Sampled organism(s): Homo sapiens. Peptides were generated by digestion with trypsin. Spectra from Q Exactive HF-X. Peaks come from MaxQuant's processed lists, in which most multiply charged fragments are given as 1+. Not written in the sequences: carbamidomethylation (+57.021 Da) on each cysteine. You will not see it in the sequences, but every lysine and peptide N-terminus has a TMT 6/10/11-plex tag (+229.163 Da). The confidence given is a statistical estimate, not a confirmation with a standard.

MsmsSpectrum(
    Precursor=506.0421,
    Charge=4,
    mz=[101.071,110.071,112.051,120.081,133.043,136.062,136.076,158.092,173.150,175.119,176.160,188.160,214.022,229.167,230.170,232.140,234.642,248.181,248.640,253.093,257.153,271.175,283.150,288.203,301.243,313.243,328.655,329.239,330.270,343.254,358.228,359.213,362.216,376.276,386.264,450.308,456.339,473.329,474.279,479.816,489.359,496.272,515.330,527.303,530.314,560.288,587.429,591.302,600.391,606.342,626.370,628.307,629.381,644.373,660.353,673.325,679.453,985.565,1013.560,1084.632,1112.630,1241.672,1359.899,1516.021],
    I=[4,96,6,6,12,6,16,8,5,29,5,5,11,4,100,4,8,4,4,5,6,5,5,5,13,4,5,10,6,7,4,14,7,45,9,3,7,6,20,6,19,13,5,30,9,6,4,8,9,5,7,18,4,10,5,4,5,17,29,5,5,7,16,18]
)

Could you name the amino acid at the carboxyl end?
That is lysine (K).

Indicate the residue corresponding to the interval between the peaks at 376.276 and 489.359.
The peaks are 113.083 apart, matching leucine or isoleucine (L/I) with residue mass 113.084.

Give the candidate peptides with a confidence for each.
- EHCKVEYQIK 99%

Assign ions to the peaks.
[(101.071, "imm(Q)"), (110.071, "imm(H)"), (133.043, "imm(C(cam))"), (136.076, "imm(Y)"), (230.170, "whole tag"), (248.640, "b2++"), (328.655, "b3++"), (359.213, "b1"), (376.276, "y1"), (489.359, "y2"), (496.272, "b2"), (600.391, "y3-NH3"), (628.307, "a3"), (985.565, "a4"), (1013.560, "b4"), (1084.632, "a5"), (1112.630, "b5"), (1241.672, "b6")]

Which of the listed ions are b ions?
b1, b2, b3, b4, b5 and b6.

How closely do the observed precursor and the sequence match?
Using the theoretical m/z of 506.0419, one obtains an error of +0.4 ppm.